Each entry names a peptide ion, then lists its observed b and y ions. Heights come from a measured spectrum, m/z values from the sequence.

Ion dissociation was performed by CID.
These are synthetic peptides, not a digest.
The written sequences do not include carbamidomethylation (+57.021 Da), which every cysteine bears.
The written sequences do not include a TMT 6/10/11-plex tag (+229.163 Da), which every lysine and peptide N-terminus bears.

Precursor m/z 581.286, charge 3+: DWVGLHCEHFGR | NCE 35
[175.12:3.0] y1,
[232.14:6.0] y2,
[258.64:2.0] y4^2,
[345.20:12.0] b1,
[379.21:19.0] y3,
[403.17:13.0] y6^2,
[469.26:39.0] b6^2,
[471.70:52.0] y7^2,
[516.27:46.0] y4,
[528.25:11.0] y8^2,
[531.28:10.0] b2,
[549.27:31.0] b7^2,
[556.76:26.0] y9^2,
[606.29:8.0] y10^2,
[613.79:17.0] b8^2,
[630.34:13.0] b3,
[645.31:45.0] y5,
[682.32:17.0] b9^2,
[687.37:55.0] b4,
[699.33:23.0] y11^2,
[755.86:10.0] b10^2,
[784.37:17.0] b11^2,
[800.45:97.0] b5,
[805.34:100.0] y6,
[937.51:9.0] b6,
[942.40:18.0] y7,
[1112.51:2.0] y9,
[1226.58:2.0] b8

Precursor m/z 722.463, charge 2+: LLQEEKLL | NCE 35
[343.25:30.0] b1,
[456.34:24.0] b2,
[584.40:18.0] b3,
[600.37:76.0] b6^2,
[602.44:25.0] y3,
[656.92:100.0] b7^2,
[713.44:43.0] b4,
[731.49:19.0] y4,
[842.48:26.0] b5,
[860.53:22.0] y5,
[988.59:25.0] y6,
[1101.67:49.0] y7

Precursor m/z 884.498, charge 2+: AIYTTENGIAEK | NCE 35
[301.21:41.0] b1,
[376.28:54.0] y1,
[414.29:68.0] b2,
[505.32:34.0] y2,
[576.36:79.0] y3,
[577.35:77.0] b3,
[678.40:38.0] b4,
[689.44:18.0] y4,
[734.40:1.0] y11^2,
[746.46:51.0] y5,
[779.45:29.0] b5,
[860.50:66.0] y6,
[908.49:45.0] b6,
[989.55:35.0] y7,
[1022.54:33.0] b7,
[1079.56:36.0] b8,
[1090.59:62.0] y8,
[1191.64:84.0] y9,
[1192.64:89.0] b9,
[1263.68:28.0] b10,
[1354.71:100.0] y10,
[1392.72:42.0] b11,
[1467.79:35.0] y11

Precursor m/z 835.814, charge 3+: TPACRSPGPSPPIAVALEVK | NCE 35
[331.22:30.1] b1,
[359.24:1.4] y4^2,
[376.28:37.0] y1,
[394.76:1.4] y5^2,
[408.22:6.8] b5^2,
[428.27:1.4] b2,
[451.74:9.6] b6^2,
[475.34:45.2] y2,
[479.81:1.4] y7^2,
[499.31:2.7] b3,
[500.27:2.7] b7^2,
[528.78:5.5] b8^2,
[536.35:1.4] y8^2,
[577.30:4.1] b9^2,
[584.88:2.7] y9^2,
[604.39:37.0] y3,
[620.82:24.7] b10^2,
[633.41:34.3] y10^2,
[659.34:5.5] b4,
[669.35:9.6] b11^2,
[676.92:5.5] y11^2,
[717.47:47.9] y4,
[725.45:5.5] y12^2,
[753.96:8.2] y13^2,
[774.41:23.3] b13^2,
[788.51:60.3] y5,
[802.48:21.9] y14^2,
[809.93:65.8] b14^2,
[846.00:6.8] y15^2,
[859.47:53.4] b15^2,
[887.58:24.7] y6,
[894.99:39.7] b16^2,
[902.47:6.8] b6,
[924.05:4.1] y16^2,
[951.53:20.5] b17^2,
[958.61:24.7] y7,
[999.52:2.7] b7,
[1004.07:2.7] y17^2,
[1016.05:84.9] b18^2,
[1039.59:6.8] y18^2,
[1056.55:9.6] b8,
[1065.58:30.1] b19^2,
[1071.70:5.5] y8,
[1088.11:100.0] y19^2,
[1153.60:5.5] b9,
[1168.75:15.1] y9,
[1240.63:19.2] b10,
[1265.80:16.4] y10,
[1352.84:2.7] y11,
[1449.89:1.4] y12,
[1603.96:8.2] y14,
[1690.99:4.1] y15,
[1717.93:1.4] b15

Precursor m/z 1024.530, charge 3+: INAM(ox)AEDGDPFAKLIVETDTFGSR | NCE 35
[567.29:9.0] y5,
[783.36:3.0] y7,
[833.47:1.5] y13^2,
[912.41:1.5] y8,
[917.97:1.5] b13^2,
[955.53:100.0] y15^2,
[974.52:6.0] b14^2,
[990.48:7.5] b7,
[1011.47:3.0] y9,
[1041.56:13.4] y17^2,
[1080.59:3.0] b16^2,
[1099.07:14.9] y18^2,
[1124.56:3.0] y10,
[1145.11:4.5] b17^2,
[1162.52:26.9] b9,
[1163.59:14.9] y19^2,
[1199.11:3.0] y20^2,
[1237.64:1.5] y11,
[1253.15:10.4] b19^2,
[1365.17:3.0] y23^2,
[1449.24:1.5] b23^2